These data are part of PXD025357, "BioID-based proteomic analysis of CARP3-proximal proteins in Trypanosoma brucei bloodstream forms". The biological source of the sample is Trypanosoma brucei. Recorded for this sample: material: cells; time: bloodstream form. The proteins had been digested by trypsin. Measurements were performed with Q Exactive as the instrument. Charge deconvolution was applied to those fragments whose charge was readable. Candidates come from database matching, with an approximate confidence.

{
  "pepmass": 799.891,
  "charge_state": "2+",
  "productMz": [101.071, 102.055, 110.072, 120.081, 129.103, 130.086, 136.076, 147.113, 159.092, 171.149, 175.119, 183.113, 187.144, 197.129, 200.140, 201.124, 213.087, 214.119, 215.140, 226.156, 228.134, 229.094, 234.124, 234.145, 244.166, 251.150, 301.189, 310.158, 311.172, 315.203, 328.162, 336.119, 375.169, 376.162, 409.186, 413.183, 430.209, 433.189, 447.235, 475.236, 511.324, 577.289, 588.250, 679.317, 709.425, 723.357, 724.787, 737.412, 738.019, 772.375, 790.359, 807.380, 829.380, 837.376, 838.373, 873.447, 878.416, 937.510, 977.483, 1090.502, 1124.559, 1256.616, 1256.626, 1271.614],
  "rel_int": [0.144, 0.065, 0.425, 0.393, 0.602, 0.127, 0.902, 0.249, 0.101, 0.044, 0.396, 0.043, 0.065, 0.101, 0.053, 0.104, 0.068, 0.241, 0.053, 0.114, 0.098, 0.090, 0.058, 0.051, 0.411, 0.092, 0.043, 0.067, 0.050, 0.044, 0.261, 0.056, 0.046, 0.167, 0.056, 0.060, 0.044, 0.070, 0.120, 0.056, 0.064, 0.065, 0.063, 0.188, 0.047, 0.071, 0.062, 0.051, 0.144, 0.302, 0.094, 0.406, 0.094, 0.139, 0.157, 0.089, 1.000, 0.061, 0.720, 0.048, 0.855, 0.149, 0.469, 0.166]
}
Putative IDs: {"VNNFFVAQSC[+71.0371]TAAR": "more likely than not, 70%"}
Precursor neutral mass: 1597.767 Da
Peak labels: y1 at 175.119, y6 at 679.317, y7 at 807.380, y8 at 878.416, y9 at 977.483, y10 at 1124.559, y11 at 1271.614, b2 at 214.119, b3 at 328.162, b4 at 475.236, y7-NH3 at 790.359, a4 at 447.235, internal NN at 229.094, internal NNF at 376.162, internal NFF at 409.186, imm Q at 101.071, imm F at 120.081